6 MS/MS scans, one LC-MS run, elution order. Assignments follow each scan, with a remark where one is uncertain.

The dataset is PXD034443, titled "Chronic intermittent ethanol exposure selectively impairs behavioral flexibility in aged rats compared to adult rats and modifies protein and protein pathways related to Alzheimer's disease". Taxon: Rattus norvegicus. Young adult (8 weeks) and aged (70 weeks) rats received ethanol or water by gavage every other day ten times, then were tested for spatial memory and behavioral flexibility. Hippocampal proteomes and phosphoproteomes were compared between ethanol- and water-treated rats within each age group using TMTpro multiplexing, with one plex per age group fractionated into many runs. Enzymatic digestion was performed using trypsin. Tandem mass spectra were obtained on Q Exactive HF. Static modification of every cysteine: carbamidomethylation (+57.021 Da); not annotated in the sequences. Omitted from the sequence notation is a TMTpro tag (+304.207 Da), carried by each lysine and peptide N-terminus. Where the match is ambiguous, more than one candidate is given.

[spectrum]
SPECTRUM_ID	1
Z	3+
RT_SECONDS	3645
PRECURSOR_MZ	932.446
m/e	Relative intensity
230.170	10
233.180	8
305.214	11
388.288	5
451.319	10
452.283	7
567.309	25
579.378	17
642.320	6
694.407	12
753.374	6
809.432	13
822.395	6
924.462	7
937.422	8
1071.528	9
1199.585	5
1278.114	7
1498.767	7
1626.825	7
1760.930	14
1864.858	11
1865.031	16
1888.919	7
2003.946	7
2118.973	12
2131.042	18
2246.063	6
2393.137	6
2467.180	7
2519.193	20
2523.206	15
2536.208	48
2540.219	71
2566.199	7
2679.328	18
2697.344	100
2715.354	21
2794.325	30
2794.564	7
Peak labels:
451.319,y1 +K
579.378,y2 +Q
694.407,y3 +D
809.432,y4 +D
924.462,y5 +D
1071.528,y6 +F
1199.585,y7 +Q
1760.930,y9 +KE
452.283,b1 +F
567.309,b2 +D
753.374,b4 +GE
2131.042,y13-H3PO4
2246.063,y14-H3PO4
822.395,b5-H3PO4
937.422,b6-H3PO4
1498.767,b8-H3PO4
1626.825,b9-H3PO4
1888.919,b11-H3PO4
2003.946,b12-H3PO4
2118.973,b13-H3PO4
305.214,intact tag
What it could be:
1. FDGES[Phospho]DKEQFDDDQK 0.98
Bonds covered: 11 of 14
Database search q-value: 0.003
Order not shown by the fragments: G3-E4, S5-D6, K7-E8

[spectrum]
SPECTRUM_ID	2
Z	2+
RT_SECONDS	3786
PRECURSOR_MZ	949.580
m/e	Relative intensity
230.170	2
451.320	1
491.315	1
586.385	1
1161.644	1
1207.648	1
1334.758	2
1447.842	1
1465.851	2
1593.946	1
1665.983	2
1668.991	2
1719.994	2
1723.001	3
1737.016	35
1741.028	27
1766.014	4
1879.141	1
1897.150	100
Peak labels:
451.320,y1 +K
1161.644,y7
1334.758,b6
1447.842,b7 +L
What it could be:
1. KGEIFELK, carrying a sodium ion in place of a proton (+21.982 Da) at an undetermined site 0.40

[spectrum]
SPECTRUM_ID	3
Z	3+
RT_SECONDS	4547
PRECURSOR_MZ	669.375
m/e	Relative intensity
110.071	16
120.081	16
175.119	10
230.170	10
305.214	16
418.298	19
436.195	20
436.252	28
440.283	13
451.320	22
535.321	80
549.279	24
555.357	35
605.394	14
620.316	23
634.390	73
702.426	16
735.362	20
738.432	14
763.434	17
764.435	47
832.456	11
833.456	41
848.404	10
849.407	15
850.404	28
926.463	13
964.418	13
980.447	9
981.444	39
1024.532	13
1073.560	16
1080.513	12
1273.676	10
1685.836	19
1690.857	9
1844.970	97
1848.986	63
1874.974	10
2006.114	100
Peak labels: -
What it could be: unassigned

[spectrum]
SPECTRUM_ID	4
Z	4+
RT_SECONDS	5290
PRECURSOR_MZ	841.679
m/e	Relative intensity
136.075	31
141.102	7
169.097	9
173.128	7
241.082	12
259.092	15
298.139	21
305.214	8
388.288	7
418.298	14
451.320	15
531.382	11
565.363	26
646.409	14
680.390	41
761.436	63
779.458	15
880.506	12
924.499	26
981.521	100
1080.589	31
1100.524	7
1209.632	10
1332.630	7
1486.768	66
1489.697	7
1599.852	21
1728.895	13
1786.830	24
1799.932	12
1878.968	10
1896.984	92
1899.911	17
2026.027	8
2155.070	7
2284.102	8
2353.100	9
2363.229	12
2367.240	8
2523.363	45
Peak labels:
451.320,y1 +K
565.363,y2 +N
680.390,y3 +D
779.458,y4 +V
880.506,y5 +T
1728.895,y13
1799.932,y14 +A
1896.984,y15 +P
2026.027,y16 +E
2155.070,y17 +E
418.298,b1 +L
531.382,b2 +I
646.409,b3 +D
761.436,b4 +D
924.499,b5 +Y
981.521,b6 +G
1080.589,b7 +V
1209.632,b8 +E
1786.830,b13
1899.911,b14 +L
1878.968,y15-H2O
2353.100,b19-H2O
141.102,int PA-CO
169.097,int PA
241.082,int EE-H2O
259.092,int EE
298.139,int EPA
136.075,imm Y
305.214,intact tag
What it could be:
1. LIDDYGVEEEPAELPEGTSLTVDNK with a sodium ion in place of a proton (+21.982 Da) (unlocalised) 0.90

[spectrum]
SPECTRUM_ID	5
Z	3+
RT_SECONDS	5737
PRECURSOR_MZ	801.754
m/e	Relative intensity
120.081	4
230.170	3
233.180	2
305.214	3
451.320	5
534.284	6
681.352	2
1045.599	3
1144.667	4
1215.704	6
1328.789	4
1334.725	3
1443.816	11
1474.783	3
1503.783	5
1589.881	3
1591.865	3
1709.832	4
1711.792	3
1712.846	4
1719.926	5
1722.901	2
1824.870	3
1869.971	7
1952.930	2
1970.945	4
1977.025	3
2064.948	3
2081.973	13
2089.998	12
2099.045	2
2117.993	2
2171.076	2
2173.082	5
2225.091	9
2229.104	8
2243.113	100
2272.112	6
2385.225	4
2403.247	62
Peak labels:
451.320,y1 +K
1334.725,y9
1591.865,y12 +GSL
1722.901,y13 +M
1869.971,y14 +F
534.284,b2 +ND
681.352,b3 +F
1711.792,b13
1824.870,b14 +L
1952.930,b15 +Q
2403.247,parent
120.081,imm F
305.214,intact tag
What it could be:
1. NDFMGSLSFGISELQK with a sodium ion in place of a proton (+21.982 Da); the site is not settled 0.40

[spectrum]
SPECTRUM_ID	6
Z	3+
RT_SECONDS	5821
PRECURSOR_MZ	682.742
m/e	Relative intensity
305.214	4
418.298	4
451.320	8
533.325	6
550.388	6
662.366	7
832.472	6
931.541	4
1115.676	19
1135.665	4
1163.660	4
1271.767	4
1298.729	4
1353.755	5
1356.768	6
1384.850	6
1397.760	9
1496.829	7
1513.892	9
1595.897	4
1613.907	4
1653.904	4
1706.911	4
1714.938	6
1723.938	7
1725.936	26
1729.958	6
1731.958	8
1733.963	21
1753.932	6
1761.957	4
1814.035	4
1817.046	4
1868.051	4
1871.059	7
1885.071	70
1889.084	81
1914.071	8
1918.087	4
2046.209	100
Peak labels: -
What it could be: no reliable match